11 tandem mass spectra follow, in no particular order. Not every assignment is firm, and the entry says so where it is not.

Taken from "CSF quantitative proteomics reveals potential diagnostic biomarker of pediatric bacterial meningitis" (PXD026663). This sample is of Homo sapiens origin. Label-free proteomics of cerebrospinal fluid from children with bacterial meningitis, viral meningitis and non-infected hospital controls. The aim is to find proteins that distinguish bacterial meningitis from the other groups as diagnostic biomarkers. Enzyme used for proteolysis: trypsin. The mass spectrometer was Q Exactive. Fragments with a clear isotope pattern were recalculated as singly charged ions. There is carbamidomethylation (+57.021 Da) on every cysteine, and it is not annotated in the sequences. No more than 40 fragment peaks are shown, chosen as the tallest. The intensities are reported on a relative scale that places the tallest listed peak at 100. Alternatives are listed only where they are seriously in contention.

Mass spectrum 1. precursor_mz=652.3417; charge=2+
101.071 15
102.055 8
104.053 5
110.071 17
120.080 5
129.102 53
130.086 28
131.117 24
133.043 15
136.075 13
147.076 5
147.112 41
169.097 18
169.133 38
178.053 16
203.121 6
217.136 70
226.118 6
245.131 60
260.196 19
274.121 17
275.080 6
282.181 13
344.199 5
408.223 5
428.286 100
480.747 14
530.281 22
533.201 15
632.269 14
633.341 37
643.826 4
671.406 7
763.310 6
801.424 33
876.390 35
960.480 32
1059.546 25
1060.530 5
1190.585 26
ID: IMVCEKDPALK
Reliability: 99%
Not ruled out: none found
Monoisotopic mass: 1302.6676 Da
Error: +1.0 ppm
Assigned peaks:
  147.112 y(1)
  260.196 y(2)
  428.286 y(4)
  671.406 y(6)
  960.480 y(8)
  480.747 y(8) 2+
  1059.546 y(9)
  530.281 y(9) 2+
  1190.585 y(10)
  245.131 b(2)
  344.199 b(3)
  876.390 b(7)
  129.102 y(1)-H2O
  130.086 y(1)-NH3
  217.136 a(2)
  643.826 p-NH3 2+
  169.097 int(PA)
  282.181 int(PAL)
  533.201 int(CEKD)
  102.055 immonium E
  104.053 immonium M
  133.043 immonium C(cam)

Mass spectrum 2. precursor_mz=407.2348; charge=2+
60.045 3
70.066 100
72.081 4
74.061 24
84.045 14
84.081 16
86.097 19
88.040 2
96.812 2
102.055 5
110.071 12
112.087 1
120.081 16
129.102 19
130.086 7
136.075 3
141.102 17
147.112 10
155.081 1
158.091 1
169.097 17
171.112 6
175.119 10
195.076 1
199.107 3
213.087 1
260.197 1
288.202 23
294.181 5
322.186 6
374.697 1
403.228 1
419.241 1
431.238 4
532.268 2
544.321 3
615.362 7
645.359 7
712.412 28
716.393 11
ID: TPALHFK
Reliability: 95%
Not ruled out: none found
Monoisotopic mass: 812.4545 Da
Error: +0.7 ppm
Assigned peaks:
  147.112 y(1)
  294.181 y(2)
  431.238 y(3)
  544.321 y(4)
  615.362 y(5)
  712.412 y(6)
  199.107 b(2)
  129.102 y(1)-H2O
  130.086 y(1)-NH3
  74.061 a(1)
  171.112 a(2)
  141.102 int(PA-CO)
  169.097 int(PA)
  322.186 int(ALH)
  419.241 int(PALH)
  70.066 immonium P
  84.081 immonium K-NH3
  86.097 immonium L/I
  110.071 immonium H
  120.081 immonium F

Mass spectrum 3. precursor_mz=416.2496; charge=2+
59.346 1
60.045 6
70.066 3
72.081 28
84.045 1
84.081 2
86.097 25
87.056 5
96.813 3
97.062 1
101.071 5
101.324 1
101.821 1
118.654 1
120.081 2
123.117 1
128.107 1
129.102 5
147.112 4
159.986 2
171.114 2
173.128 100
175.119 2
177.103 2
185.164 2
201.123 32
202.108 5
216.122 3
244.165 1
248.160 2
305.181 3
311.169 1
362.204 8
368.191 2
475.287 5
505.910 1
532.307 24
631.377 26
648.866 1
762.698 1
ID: SLVGLGGTK
Reliability: 98%
Not ruled out: none found
Monoisotopic mass: 830.4862 Da
Error: -1.8 ppm
Assigned peaks:
  147.112 y(1)
  248.160 y(2)
  305.181 y(3)
  362.204 y(4)
  475.287 y(5)
  532.307 y(6)
  631.377 y(7)
  201.123 b(2)
  129.102 y(1)-H2O
  60.045 a(1)
  173.128 a(2)
  171.114 int(GL)
  72.081 immonium V
  84.081 immonium K-NH3
  86.097 immonium L/I

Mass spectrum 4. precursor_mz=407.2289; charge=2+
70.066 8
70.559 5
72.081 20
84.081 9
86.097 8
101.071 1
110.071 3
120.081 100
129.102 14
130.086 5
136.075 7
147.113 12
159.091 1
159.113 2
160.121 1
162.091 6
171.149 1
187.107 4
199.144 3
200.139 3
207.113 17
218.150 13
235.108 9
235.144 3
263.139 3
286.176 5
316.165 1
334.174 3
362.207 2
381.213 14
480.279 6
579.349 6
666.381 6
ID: FSVVYAK
Reliability: 95%
Not ruled out: none found
Monoisotopic mass: 812.4432 Da
Error: +0.0 ppm
Assigned peaks:
  147.113 y(1)
  218.150 y(2)
  381.213 y(3)
  480.279 y(4)
  579.349 y(5)
  666.381 y(6)
  235.108 b(2)
  334.174 b(3)
  129.102 y(1)-H2O
  130.086 y(1)-NH3
  200.139 y(2)-H2O
  316.165 b(3)-H2O
  207.113 a(2)
  159.113 int(SV-CO)
  171.149 int(VV-CO)
  187.107 int(SV)
  199.144 int(VV)
  235.144 int(VY-CO)
  263.139 int(VY)
  286.176 int(SVV)
  362.207 int(VVY)
  72.081 immonium V
  84.081 immonium K-NH3
  120.081 immonium F
  136.075 immonium Y

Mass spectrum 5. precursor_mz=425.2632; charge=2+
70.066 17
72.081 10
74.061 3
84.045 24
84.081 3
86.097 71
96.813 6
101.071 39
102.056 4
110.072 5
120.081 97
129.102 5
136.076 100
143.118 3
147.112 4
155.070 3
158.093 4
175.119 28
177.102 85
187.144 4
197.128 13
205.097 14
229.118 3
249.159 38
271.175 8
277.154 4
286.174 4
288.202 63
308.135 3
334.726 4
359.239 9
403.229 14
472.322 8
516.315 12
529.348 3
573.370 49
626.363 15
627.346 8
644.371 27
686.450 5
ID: YLTLAIR
Reliability: 95%
Not ruled out: none found
Monoisotopic mass: 848.5120 Da
Error: -0.2 ppm
Assigned peaks:
  175.119 y(1)
  288.202 y(2)
  359.239 y(3)
  472.322 y(4)
  573.370 y(5)
  686.450 y(6)
  277.154 b(2)
  158.093 y(1)-NH3
  271.175 y(2)-NH3
  334.726 y(6)-H2O 2+
  249.159 a(2)
  286.174 int(TLA)
  74.061 immonium T
  86.097 immonium L/I
  136.076 immonium Y

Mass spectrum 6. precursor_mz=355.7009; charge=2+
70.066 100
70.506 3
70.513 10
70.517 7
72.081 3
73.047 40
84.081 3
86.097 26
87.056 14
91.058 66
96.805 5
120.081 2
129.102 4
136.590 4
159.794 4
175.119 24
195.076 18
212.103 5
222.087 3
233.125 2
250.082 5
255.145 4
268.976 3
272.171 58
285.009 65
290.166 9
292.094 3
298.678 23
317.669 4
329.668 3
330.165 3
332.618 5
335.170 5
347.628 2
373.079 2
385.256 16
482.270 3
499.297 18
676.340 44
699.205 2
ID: GPGNIPR
Reliability: 55%
Not ruled out: none found
Assigned peaks:
  175.119 y(1)
  272.171 y(2)
  385.256 y(3)
  499.297 y(4)
  212.103 b(3)
  255.145 y(2)-NH3
  482.270 y(4)-NH3
  70.066 immonium P
  86.097 immonium L/I
  87.056 immonium N

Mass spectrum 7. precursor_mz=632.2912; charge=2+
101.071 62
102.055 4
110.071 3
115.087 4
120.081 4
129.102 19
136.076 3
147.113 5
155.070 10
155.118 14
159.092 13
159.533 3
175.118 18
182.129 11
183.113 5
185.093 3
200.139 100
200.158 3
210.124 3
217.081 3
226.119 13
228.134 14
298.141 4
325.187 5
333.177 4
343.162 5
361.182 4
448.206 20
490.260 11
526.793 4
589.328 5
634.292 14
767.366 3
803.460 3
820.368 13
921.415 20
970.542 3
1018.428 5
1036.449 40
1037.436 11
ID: none found

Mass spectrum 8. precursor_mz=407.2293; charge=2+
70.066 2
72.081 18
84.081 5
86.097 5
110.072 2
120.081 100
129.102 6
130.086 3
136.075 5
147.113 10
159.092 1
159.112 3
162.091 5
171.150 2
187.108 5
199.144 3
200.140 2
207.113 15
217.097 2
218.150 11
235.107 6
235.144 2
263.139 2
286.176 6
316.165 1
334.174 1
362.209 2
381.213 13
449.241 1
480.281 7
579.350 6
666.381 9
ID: FSVVYAK
Reliability: 95%
Not ruled out: none found
Monoisotopic mass: 812.4432 Da
Error: +1.0 ppm
Assigned peaks:
  147.113 y(1)
  218.150 y(2)
  381.213 y(3)
  480.281 y(4)
  579.350 y(5)
  666.381 y(6)
  235.107 b(2)
  334.174 b(3)
  129.102 y(1)-H2O
  130.086 y(1)-NH3
  200.140 y(2)-H2O
  217.097 b(2)-H2O
  316.165 b(3)-H2O
  207.113 a(2)
  159.112 int(SV-CO)
  171.150 int(VV-CO)
  187.108 int(SV)
  199.144 int(VV)
  235.144 int(VY-CO)
  263.139 int(VY)
  286.176 int(SVV)
  362.209 int(VVY)
  449.241 int(SVVY)
  72.081 immonium V
  84.081 immonium K-NH3
  120.081 immonium F
  136.075 immonium Y

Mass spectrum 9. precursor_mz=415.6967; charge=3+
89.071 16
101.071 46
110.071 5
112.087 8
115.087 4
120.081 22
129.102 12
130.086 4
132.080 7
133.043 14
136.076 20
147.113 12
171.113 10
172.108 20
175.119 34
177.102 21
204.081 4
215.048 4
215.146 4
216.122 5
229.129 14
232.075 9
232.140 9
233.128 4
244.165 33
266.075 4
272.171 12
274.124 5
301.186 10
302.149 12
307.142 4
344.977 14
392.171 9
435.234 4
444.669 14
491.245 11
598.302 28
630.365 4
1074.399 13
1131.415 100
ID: no confident match

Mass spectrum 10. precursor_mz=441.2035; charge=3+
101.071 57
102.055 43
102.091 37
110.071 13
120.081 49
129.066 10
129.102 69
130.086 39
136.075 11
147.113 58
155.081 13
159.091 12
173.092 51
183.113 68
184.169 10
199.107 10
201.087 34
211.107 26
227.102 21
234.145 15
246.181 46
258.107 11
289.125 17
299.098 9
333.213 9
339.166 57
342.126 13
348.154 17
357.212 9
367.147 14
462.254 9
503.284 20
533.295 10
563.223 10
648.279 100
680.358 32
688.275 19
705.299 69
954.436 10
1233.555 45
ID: no confident match

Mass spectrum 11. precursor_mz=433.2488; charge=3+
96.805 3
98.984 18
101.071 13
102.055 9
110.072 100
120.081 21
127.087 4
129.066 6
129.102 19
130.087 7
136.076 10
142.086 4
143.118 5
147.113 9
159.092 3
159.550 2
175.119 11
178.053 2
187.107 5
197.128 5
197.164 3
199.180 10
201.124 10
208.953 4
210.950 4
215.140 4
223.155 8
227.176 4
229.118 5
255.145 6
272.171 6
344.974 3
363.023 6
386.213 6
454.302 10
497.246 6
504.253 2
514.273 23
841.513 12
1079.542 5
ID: none found